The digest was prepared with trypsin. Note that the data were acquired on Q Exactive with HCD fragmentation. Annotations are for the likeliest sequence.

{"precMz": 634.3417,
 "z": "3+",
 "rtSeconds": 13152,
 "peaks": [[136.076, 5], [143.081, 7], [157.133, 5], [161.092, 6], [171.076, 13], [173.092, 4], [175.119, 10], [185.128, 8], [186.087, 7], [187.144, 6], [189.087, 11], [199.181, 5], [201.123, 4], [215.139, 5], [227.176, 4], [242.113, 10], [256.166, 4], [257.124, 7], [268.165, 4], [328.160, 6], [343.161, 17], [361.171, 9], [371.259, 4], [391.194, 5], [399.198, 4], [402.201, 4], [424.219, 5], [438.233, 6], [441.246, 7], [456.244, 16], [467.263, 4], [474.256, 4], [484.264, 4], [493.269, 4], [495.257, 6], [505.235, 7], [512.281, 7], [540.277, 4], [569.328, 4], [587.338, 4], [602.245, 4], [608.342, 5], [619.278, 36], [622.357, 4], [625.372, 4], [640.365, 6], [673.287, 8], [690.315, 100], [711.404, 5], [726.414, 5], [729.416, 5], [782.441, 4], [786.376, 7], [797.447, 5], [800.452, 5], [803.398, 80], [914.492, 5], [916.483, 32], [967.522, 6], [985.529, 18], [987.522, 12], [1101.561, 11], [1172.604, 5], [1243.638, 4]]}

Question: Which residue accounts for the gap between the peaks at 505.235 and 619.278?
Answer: The residue matching the gap of 114.043 is asparagine (N), residue mass 114.043.

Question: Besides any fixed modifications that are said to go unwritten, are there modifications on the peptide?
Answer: No, none to report.

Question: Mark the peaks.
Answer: y_1 +R (175.119); y_3 +SE (391.194); y_4 +N (505.235); y_5 +N (619.278); y_6 +A (690.315); y_7 +I (803.398); y_7^2 (402.201); y_8 +L (916.483); y_9 +A (987.522); y_10 +N (1101.561); y_11 +A (1172.604); y_12 +A (1243.638); b_2 +ST (189.087); b_4 +AT (361.171); b_5 +I (474.256); b_6 +L (587.338); b_8 +AA (729.416); b_9 +A (800.452); b_10 +N (914.492); b_11 +A (985.529); y_6-NH3 (673.287); y_7-NH3 (786.376); b_2-H2O (171.076); b_3-H2O (242.113); b_4-H2O (343.161); b_5-H2O (456.244); b_6-H2O (569.328); b_7-H2O (640.365); b_8-H2O (711.404); b_9-H2O (782.441); b_11-H2O (967.522); a_2 (161.092); AA internal (143.081); LA-CO internal (157.133); TA internal (173.092); LA internal (185.128); AN internal (186.087); TI-CO internal (187.144); IL-CO internal (199.181); TI internal (215.139); IL internal (227.176); LAA internal (256.166); AAN internal (257.124); AAAN internal (328.160)

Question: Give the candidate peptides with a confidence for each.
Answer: STATILAAANALIANNSER, near certain, 99%